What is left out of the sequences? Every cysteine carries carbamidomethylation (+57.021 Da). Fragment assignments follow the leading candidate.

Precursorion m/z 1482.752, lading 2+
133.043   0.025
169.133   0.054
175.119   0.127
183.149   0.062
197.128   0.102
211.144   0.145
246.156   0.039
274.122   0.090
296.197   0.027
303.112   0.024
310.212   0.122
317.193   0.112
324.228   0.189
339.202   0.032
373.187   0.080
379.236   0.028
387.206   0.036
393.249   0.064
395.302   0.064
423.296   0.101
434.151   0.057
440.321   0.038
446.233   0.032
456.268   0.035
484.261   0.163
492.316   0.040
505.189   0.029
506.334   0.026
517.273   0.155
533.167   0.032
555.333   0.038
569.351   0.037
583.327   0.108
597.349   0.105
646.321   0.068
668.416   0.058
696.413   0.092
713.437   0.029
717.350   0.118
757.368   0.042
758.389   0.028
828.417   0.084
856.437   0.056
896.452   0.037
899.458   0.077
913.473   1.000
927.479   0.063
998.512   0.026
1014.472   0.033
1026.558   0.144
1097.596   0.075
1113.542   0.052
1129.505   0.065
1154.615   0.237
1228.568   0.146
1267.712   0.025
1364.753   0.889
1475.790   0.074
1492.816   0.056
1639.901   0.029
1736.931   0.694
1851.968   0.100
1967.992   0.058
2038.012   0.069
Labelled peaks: y1 +R (175.119); y2 +A (246.156); y3 +A (317.193); y4 +E (446.233); y5 +A (517.273); y6 +E (646.321); y7 +A (717.350); y9 +PV (913.473); y10 +I (1026.558); y11 +A (1097.596); y12 +G (1154.615); y14 +PL (1364.753); y15 +Q (1492.816); y17 +PF (1736.931); y18 +D (1851.968); y20 +AD (2038.012); b2 +VP (197.128); b3 +L (310.212); b4 +L (423.296); b5 +C (583.327); b6 +L (696.413); b7 +C (856.437); b8 +A (927.479); b9 +A (998.512); b10 +D (1113.542); b11 +D (1228.568); y9-NH3 (896.452); y15-NH3 (1475.790); a2 (169.133); a4 (395.302); a5 (555.333); a6 (668.416); PL-CO internal (183.149); PL internal (211.144); LC internal (274.122); CAA internal (303.112); PLL internal (324.228); QPL internal (339.202); PFQ internal (373.187); LLC internal (387.206); CLC internal (434.151); PLLC internal (484.261); CLCA internal (505.189); PLLCLC internal (757.368); immonium C(cam) (133.043)
Peptide candidates:
#1 VPLLCLCAADDPFQPLGAIPVAEAEAAR: 99%
Modifications: only the fixed ones; Share of listed intensity explained: 88%; Backbone bonds with an ion: 23 of 27; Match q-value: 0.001; Protein match: Phospholipase ABHD3 (LOC118278286, A0A2H1WGG5); Location: 313-340; Neutral mass: 2963.489 Da

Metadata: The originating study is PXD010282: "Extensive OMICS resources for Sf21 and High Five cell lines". Species listed for the study: Spodoptera frugiperda and Trichoplusia ni. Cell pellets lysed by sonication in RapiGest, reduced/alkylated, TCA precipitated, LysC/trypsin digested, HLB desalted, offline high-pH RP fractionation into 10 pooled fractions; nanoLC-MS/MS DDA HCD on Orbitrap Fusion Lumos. Sample conditions: strain: Sf21; material: cells; extract: tryptic peptides, high pH reversed-phase prefractionated; method: MaxQuant Andromeda peak list, HCD FTMS. The digestion used trypsin. Multiply charged fragments may be listed at their singly charged m/z, since the data were charge-deconvoluted.